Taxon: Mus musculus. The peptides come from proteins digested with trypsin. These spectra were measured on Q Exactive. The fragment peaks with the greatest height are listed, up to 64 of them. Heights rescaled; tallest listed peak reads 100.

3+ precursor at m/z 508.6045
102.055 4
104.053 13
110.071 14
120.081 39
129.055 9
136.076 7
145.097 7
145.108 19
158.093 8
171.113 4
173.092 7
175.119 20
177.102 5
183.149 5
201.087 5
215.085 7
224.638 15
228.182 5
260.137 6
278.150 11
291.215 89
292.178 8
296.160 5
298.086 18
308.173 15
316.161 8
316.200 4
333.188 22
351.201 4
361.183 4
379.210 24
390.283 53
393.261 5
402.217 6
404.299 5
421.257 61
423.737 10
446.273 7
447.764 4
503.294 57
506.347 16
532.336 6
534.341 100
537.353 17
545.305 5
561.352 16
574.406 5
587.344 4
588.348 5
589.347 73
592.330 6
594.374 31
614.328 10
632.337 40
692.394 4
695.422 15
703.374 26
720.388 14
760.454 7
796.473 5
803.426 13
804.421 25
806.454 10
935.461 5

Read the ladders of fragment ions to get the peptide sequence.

The precursor m/z of 508.6045 at charge 3+ translates to a neutral mass of 1522.792 Da.

With water plus a proton (19.018) as the starting point, the y ladder from the C-terminus reads:
y1 175.119: +156.101 = R
y3 333.188: +158.069 = possibly A + S, or G + T
y4 446.273: +113.085 = L/I
y5 503.294: +57.021 = G
y6 632.337: +129.043 = E
y7 703.374: +71.037 = A
y8 804.421: +101.047 = T
y9 935.461: +131.040 = M
Delta (MH+ - last y): 588.34 = a stretch that the mass alone does not identify

b ladder (N-terminus first), start = proton (1.007):
b1 292.178: +291.171 = F with the terminal +144.10
b2 379.210: +87.032 = S
b4 589.347: +210.137 = possibly L/I + P
b5 720.388: +131.041 = M

The steps fix (+144.10)-FS<gap 210.137>MTAEGL<gap 158.069>R, where a mass stands for residues that they leave open. Mass does not tell L from I, so L stands for either.

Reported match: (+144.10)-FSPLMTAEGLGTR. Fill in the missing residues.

Gap 210.137 -> PL (210.137)
Gap 158.069 -> GT (158.069)
Calculated mass 1522.794 Da; observed 1522.792 Da.

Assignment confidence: 99%
Peak assignments: y1 175.12; y3 333.19; y4 446.27; y5 503.29; y6 632.34; y7 703.37; y8 804.42; y9 935.46; b1 292.18; b2 379.21; b4 589.35; b5 720.39; y1-NH3 158.09; y3-NH3 316.16; y6-H2O 614.33; b6-H2O 803.43; a4 561.35; a5 692.39; Imm-E 102.06; Imm-M 104.05; Imm-F 120.08; whole tag 145.11